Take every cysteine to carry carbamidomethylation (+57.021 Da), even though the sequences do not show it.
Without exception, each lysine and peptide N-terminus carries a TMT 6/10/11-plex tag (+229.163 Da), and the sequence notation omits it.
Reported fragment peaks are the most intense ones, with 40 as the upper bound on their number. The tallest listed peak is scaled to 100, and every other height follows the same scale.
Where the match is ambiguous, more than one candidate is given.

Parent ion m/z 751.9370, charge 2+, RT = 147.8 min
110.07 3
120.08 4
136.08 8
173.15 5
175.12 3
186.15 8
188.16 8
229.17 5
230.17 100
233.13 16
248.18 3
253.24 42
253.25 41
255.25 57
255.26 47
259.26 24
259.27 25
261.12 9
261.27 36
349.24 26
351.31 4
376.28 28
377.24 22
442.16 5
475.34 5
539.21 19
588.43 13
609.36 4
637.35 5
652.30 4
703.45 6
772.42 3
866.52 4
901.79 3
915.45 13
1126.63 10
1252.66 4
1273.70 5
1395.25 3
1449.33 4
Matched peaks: F immonium 120.08, Y immonium 136.08, cleaved tag 230.17, a1 349.24, y1 376.28, b1 377.24, YYD internal 442.16, y2 475.34, PYYD internal 539.21, y3 588.43, a3 609.36, b3 637.35, PYYDL internal 652.30, y4 703.45, y5 866.52, b5 915.45, y7 1126.63
Suggested sequence: FPYYDLVK
Match probability: 0.99
Elemental formula: C69[13C]8H113N11[15N]2O17 | Monoisotopic mass: 1501.8586 Da | Mass error: +0.5 ppm | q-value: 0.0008 | Source protein: Hypoxia up-regulated protein 1 (MGAL_10B092176A, A0A8B6D4X4) | Position in protein: 110-117 | Taxon: Mytilus galloprovincialis | Order not shown by the fragments: P2-Y3

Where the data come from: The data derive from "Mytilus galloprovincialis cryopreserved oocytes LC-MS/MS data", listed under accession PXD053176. Species: Mytilus galloprovincialis. Sample details: material: oocytes; multiplexed conditions: seawater control, DMSO 1.5 M, ethylene glycol 1.5 M, each cryoprotectant with flash freezing or monitored slow freezing; fraction: 6. Protease for the digest: trypsin. Acquired on LTQ Orbitrap Elite.